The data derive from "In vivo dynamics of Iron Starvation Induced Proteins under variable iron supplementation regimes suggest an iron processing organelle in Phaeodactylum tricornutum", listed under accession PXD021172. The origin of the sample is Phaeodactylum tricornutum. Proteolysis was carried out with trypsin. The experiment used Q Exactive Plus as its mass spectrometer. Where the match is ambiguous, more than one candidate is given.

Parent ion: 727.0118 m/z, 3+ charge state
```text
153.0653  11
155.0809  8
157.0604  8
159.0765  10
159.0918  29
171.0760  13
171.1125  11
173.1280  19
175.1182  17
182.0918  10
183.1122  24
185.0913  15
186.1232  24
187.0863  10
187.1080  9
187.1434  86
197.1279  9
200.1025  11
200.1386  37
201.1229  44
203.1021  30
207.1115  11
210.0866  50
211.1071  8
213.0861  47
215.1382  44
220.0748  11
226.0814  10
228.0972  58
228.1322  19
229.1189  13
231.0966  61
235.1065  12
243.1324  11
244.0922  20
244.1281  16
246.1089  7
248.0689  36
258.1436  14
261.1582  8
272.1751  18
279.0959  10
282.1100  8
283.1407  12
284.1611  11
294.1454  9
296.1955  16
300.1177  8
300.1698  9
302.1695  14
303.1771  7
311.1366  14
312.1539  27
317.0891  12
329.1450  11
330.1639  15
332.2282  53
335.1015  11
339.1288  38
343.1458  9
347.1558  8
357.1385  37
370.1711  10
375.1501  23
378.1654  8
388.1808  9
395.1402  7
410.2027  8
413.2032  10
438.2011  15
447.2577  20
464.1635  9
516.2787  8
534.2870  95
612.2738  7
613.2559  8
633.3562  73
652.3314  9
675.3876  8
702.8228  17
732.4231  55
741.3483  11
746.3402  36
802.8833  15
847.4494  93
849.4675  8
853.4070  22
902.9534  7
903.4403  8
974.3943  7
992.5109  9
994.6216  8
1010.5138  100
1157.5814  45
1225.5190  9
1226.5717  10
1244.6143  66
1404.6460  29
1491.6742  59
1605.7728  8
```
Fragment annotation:
- 332.2282: y3 +GKK
- 447.2577: y4 +D
- 534.2870: y5 +S
- 633.3562: y6 +V
- 732.4231: y7 +V
- 847.4494: y8 +D
- 1010.5138: y9 +Y
- 1157.5814: y10 +F
- 1244.6143: y11 +S
- 1404.6460: y12 +C[+57.0215]
- 702.8228: y12++
- 1491.6742: y13 +S
- 746.3402: y13++
- 802.8833: y14++ +L
- 853.4070: y15++ +T
- 246.1089: b3 +GST
- 375.1501: b4 +E
- 516.2787: y5-H2O
- 992.5109: y9-H2O
- 228.0972: b3-H2O
- 357.1385: b4-H2O
- 347.1558: a4
- 173.1280: internal VT-CO
- 183.1122: internal VT-H2O
- 186.1232: internal GK
- 187.1080: internal VS
- 187.1434: internal TL-CO
- 197.1279: internal TL-H2O
- 201.1229: internal VT
- 203.1021: internal TE-CO
- 207.1115: internal SF-CO
- 211.1071: internal EV-H2O
- 213.0861: internal TE-H2O
- 215.1382: internal TL
- 220.0748: internal SC[+57.0215]-CO
- 229.1189: internal EV
- 231.0966: internal TE
- 235.1065: internal SF
- 248.0689: internal SC[+57.0215]
- 279.0959: internal YD
- 284.1611: internal TLS-H2O
- 302.1695: internal TLS
- 311.1366: internal FY
- 312.1539: internal TEV-H2O
- 317.0891: internal SC[+57.0215]S-H2O
- 330.1639: internal TEV
- 335.1015: internal SC[+57.0215]S
- 378.1654: internal YDV
- 388.1808: internal SDGK
- 395.1402: internal C[+57.0215]SF
Suggested sequence: GSTEVTLSC[+57.0215]SFYDVVSDGKK
Certainty: secure
Error: -0.7 ppm
Bonds covered: 15 of 19
Observed mass: 2178.014 Da